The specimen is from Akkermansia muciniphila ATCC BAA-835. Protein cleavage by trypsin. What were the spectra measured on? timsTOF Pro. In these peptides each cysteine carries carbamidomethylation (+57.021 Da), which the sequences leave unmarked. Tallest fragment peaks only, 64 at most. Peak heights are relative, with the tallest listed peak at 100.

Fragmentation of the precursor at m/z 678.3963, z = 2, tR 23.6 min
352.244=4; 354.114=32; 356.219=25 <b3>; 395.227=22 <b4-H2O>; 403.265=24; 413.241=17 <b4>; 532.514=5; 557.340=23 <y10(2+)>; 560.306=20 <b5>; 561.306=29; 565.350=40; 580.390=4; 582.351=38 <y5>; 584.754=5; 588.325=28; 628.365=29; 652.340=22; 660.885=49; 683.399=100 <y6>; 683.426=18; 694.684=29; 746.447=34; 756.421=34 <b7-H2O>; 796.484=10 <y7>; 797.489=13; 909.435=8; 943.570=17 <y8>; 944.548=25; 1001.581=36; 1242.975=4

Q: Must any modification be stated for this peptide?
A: No reportable modification.

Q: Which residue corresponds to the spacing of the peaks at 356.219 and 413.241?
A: The gap equals 57.022 and corresponds to glycine (G), which has a residue mass of 57.021.

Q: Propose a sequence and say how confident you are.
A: EILGFLTPQPLK
Est. probability: 99%
Next best: none

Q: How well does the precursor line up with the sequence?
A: theoretical_mz=678.4003; error=-5.9 ppm.

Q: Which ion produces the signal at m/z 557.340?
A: The ion at m/z 557.340 is y10(2+), corresponding to the last 10 residues (LGFLTPQPLK), charge 2+.